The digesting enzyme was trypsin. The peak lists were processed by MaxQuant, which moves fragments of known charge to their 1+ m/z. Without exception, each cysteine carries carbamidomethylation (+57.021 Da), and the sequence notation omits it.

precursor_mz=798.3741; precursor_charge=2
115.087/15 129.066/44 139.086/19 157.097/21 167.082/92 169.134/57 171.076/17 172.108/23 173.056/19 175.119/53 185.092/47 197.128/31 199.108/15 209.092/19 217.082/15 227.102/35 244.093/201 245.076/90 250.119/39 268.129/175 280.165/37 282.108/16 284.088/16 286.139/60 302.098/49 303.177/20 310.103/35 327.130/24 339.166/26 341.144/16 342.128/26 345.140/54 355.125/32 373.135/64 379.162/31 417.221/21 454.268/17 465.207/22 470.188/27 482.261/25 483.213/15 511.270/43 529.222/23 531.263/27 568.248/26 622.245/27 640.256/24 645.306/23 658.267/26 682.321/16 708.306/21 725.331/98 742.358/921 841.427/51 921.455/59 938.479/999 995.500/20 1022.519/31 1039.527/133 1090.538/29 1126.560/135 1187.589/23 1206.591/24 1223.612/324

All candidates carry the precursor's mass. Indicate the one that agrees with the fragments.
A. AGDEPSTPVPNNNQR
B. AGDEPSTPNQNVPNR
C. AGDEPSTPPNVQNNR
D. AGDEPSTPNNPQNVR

A = AGDEPSTPVPNNNQR. b and y ions with a match: 16 for A, 11 for B, 12 for C and 11 for D.

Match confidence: very strong, 99%
Fragment matches:
- b2, 129.066
- int(PS-CO), 157.097
- int(PS-H2O), 167.082
- int(PV-CO), 169.134
- int(GD), 173.056
- y1, 175.119
- int(PS), 185.092
- int(PV), 197.128
- int(TP), 199.108
- int(EP-H2O), 209.092
- int(DE-CO), 217.082
- int(EP), 227.102
- b3, 244.093
- int(DE), 245.076
- int(PST-H2O), 268.129
- int(GDE-H2O), 284.088
- int(PST), 286.139
- int(GDE), 302.098
- y2, 303.177
- int(DEP), 342.128
- a4, 345.140
- b4-H2O, 355.125
- b4, 373.135
- y3, 417.221
- b5, 470.188
- int(PSTPV), 482.261
- y4, 531.263
- int(PNNNQ), 568.248
- b7-H2O, 640.256
- y5, 645.306
- b7, 658.267
- y6-NH3, 725.331
- y6, 742.358
- y7, 841.427
- y8-NH3, 921.455
- y8, 938.479
- y9, 1039.527
- y10, 1126.560
- y11-NH3, 1206.591
- y11, 1223.612